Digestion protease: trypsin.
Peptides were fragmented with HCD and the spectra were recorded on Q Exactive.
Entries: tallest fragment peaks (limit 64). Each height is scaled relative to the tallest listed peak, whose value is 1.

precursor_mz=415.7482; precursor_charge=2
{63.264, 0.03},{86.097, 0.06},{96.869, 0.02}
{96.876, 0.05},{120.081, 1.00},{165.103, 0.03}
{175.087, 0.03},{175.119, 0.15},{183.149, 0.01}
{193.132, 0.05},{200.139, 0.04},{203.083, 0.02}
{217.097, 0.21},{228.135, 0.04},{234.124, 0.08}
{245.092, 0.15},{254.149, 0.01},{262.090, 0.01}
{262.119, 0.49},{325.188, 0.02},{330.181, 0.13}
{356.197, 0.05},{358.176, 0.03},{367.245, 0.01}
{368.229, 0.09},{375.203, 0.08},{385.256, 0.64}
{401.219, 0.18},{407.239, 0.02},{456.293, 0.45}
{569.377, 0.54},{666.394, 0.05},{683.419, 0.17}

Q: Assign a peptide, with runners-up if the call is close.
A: FNLAPLR, probability 99%

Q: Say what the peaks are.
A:
86.097 → imm L/I
120.081 → imm F
175.119 → y1+
200.139 → int. NL-CO
228.135 → int. NL
234.124 → a2+
245.092 → b2-NH3+
262.119 → b2+
358.176 → b3-NH3+
367.245 → y3-H2O+
368.229 → y3-NH3+
375.203 → b3+
385.256 → y3+
407.239 → precursor-NH3++
456.293 → y4+
569.377 → y5+
666.394 → y6-NH3+
683.419 → y6+

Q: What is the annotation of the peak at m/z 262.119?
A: m/z 262.119, ion b2+, the first 2 residues (FN), charge 1+.

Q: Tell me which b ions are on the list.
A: b2 and b3.